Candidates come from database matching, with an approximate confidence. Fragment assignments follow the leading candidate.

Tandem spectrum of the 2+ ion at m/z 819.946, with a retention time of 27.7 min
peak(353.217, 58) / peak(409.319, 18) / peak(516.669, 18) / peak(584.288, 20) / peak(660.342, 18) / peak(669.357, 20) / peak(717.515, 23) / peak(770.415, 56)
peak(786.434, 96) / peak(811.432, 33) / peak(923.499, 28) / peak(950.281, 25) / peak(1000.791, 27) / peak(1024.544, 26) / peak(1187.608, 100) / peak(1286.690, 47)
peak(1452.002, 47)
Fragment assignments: y8 = 786.434 | y9 = 923.499 | y10 = 1024.544 | y11 = 1187.608 | y12 = 1286.690 | y15++ = 770.415 | b4 = 353.217 | precursor-NH3++ = 811.432
Possible identities:
#1 VPGVVYTHPEVASVGK [90%]
Modifications: none
Chemical formula: C75H119N19O22
Calculated mass: 1637.8777 Da
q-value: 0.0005
Measured neutral mass: 1637.877 Da
Order not shown by the fragments: P2-V4, P9-K16

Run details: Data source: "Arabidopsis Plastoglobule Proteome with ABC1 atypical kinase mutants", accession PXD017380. The sample was obtained from Arabidopsis thaliana. Cleaved with trypsin. Tandem mass spectra were obtained on Q Exactive.